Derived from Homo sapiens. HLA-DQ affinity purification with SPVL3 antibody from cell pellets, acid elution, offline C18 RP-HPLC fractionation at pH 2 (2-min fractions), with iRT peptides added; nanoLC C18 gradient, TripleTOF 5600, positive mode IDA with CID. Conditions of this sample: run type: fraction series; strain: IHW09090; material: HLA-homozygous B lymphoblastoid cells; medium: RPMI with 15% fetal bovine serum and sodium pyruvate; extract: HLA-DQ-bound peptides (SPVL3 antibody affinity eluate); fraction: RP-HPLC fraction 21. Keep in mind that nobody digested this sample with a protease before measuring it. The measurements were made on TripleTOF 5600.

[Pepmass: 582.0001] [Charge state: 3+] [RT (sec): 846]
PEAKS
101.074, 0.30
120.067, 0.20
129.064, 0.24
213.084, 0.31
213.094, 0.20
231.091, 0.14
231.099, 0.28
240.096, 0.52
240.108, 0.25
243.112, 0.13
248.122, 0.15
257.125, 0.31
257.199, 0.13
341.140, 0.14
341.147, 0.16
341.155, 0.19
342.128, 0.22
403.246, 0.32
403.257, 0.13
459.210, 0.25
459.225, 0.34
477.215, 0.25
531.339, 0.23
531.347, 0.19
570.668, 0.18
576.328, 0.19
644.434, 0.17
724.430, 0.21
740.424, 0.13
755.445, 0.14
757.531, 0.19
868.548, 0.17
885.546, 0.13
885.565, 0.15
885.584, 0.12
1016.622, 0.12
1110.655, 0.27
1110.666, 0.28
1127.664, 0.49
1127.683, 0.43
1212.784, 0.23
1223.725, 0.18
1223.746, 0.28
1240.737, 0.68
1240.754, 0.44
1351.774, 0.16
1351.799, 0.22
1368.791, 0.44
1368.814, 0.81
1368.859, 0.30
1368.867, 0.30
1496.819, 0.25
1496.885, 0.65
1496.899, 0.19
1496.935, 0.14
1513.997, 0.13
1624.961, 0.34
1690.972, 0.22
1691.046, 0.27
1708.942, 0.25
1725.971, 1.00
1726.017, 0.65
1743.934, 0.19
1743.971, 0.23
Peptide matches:
  RVFKLLQNQIQQQT, 99%
Modifications: none
Formula: C77H130N24O22
Error: -0.4 ppm
Cleavages seen: 9 of 13
Protein match: Leucyl-cystinyl aminopeptidase (LNPEP, Q9UIQ6)
Position in protein: 794-807
Taxon: Homo sapiens
Precursor neutral mass: 1742.978 Da
Explained peaks: 120.067 -> y1, 248.122 -> y2, 403.246 -> b3, 531.339 -> b4, 644.434 -> b5, 885.565 -> b7, 1127.664 -> b9, 1240.754 -> b10, 1368.814 -> b11, 1496.885 -> b12, 231.099 -> y2-NH3, 868.548 -> b7-NH3, 1110.655 -> b9-NH3, 1223.725 -> b10-NH3, 1351.774 -> b11-NH3, 740.424 -> b12-NH3 2+, 576.328 -> p-NH3 3+